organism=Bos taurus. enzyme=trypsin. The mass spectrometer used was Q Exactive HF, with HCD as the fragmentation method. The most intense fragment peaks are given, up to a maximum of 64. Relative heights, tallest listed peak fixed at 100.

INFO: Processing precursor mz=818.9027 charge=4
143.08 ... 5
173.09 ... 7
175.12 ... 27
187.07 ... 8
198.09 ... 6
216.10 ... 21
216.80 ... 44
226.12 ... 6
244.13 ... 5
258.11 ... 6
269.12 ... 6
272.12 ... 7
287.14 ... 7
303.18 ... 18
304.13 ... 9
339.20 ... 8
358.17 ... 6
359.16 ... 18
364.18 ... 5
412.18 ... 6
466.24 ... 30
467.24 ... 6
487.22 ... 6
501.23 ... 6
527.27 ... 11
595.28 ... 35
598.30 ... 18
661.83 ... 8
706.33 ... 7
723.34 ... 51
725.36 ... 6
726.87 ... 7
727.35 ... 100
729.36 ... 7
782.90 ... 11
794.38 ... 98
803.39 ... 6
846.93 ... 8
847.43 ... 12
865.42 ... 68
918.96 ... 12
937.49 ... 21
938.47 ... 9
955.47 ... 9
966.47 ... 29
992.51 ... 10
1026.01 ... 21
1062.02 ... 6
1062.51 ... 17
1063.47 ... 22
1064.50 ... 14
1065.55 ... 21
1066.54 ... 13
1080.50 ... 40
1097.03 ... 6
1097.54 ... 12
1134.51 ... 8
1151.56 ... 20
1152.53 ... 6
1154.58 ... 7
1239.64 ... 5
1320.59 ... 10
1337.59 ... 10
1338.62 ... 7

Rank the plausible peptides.
RQGGQAEPLQKEELQSGVDAANTAAQEYQR
Posterior probability: 0.99

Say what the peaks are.
143.08: internal AA, 173.09: internal TA, 175.12: y1, 187.07: internal DA, 198.09: internal QS-H2O, 216.10: internal QS, 226.12: internal SGV-H2O, 244.13: internal SGV, 258.11: internal QE, 269.12: internal ANT-H2O, 272.12: internal GVD, 287.14: internal ANT, 303.18: y2, 339.20: internal PLQ, 358.17: internal AANT, 359.16: internal SGVD, 364.18: b7²⁺, 466.24: y3, 527.27: b5, 595.28: y4, 598.30: b6, 706.33: y5-NH3, 723.34: y5, 727.35: b7, 782.90: b14²⁺, 794.38: y6, 803.39: b23³⁺, 846.93: b15²⁺, 847.43: b15²⁺+i, 865.42: y7, 918.96: b17²⁺, 937.49: b9, 966.47: y8, 1026.01: b19²⁺, 1062.51: y9-H2O, 1063.47: y9-NH3, 1065.55: b10, 1080.50: y9, 1097.03: b21²⁺, 1097.54: b21²⁺+i, 1134.51: y10-NH3, 1151.56: y10, 1320.59: y12-NH3, 1337.59: y12

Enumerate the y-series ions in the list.
y1, y2, y3, y4, y5, y6, y7, y8, y9, y10 and y12.

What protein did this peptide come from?
Ras GTPase-activating-like protein IQGAP1 (IQGAP1, A0A3Q1MIB0), residues 358 to 387.

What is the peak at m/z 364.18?
The peak at m/z 364.18 is the ion b7²⁺, which here means the first 7 residues (RQGGQAE), charge 2+.

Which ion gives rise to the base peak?
m/z 727.35 is labelled b7, which refers to the first 7 residues (RQGGQAE), charge 1+.